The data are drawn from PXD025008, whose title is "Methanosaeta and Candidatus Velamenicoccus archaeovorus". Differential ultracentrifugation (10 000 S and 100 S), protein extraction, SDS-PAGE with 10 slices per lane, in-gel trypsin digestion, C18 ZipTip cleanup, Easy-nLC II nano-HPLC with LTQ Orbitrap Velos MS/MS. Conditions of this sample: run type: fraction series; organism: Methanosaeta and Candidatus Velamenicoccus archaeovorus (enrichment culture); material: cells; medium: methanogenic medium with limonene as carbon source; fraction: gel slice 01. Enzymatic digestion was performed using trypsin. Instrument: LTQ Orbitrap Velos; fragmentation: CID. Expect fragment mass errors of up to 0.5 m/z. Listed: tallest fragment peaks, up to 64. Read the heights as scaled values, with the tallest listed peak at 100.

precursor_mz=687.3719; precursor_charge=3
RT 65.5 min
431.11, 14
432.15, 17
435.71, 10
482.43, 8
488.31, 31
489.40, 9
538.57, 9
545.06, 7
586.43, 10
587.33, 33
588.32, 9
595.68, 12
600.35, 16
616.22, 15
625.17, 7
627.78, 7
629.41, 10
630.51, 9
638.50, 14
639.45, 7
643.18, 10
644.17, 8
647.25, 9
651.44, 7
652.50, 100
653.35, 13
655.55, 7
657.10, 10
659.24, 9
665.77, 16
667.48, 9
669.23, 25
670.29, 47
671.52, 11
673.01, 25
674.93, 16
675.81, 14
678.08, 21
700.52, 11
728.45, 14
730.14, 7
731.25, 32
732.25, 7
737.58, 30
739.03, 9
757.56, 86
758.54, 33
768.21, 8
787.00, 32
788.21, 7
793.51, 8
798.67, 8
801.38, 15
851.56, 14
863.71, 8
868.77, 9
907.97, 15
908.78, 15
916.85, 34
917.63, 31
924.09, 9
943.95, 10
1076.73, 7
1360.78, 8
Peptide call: INPGAFQAYNNLGLVEIAR, probability 0.99
Elemental formula: C93H146N26O27; Matched intensity: 50%; Bonds covered: 10 of 18; Precursor neutral mass: 2059.094 Da; Order not fixed by the main ion series: I1-N2, G4-F6, Q7-N10, I17-R19
Marked peaks:
488.31  y4
489.40  y4 iso1
587.33  y5
588.32  y5 iso1
595.68  b11(2+)
600.35  b6
652.50  b12(2+)
700.52  y6
728.45  b7 or b14-H2O(2+)
731.25  y13(2+)
737.58  b14(2+)
757.56  y7
758.54  y7 iso1
787.00  b15(2+)
851.56  b16(2+)
868.77  y16(2+)
907.97  b17(2+) or y17-H2O(2+)
916.85  y17(2+)
1076.73  b10
1360.78  b13